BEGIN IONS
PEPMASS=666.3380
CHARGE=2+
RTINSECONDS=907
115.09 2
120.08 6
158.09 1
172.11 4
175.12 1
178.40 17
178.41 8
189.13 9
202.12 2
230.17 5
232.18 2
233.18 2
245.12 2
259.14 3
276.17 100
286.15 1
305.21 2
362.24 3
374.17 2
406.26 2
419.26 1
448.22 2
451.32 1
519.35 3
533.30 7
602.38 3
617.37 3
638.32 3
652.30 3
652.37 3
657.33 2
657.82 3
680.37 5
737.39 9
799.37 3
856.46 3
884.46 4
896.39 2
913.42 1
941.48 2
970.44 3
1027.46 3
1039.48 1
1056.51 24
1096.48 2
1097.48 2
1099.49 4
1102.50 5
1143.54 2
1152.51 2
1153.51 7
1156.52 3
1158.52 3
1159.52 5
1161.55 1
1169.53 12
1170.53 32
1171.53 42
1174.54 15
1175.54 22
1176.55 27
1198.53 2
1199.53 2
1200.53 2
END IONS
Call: [TMTpro]-GGNFGFGDSR[Methyl] (0.90)
PTMs: a TMTpro tag on the N-terminus and methylation on R10
Elemental formula: C52[13C]7H87N15[15N]2O18
Matched intensity: 46%
Cleavages seen: 9 of 9
Species: Homo sapiens
Neutral mass: 1330.661 Da
Annotation: 189.13 (y1) | 276.17 (y2) | 448.22 (y4) | 652.30 (y6) | 799.37 (y7) | 913.42 (y8) | 970.44 (y9) | 362.24 (b1) | 419.26 (b2) | 533.30 (b3) | 680.37 (b4) | 737.39 (b5) | 884.46 (b6) | 941.48 (b7) | 1056.51 (b8) | 1143.54 (b9) | 172.11 (y1-NH3) | 259.14 (y2-NH3) | 374.17 (y3-NH3) | 896.39 (y8-NH3) | 1039.48 (b8-NH3) | 652.37 (a4) | 856.46 (a6) | 657.33 (precursor-H2O^2+) | 657.82 (precursor-NH3^2+) | 120.08 (imm F) | 305.21 (whole tag)

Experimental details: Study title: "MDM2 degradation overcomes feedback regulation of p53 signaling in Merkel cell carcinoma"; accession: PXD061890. The specimen is from Homo sapiens. The digesting enzyme was trypsin. The measurements used Orbitrap Fusion Lumos as the mass spectrometer and HCD for fragmentation.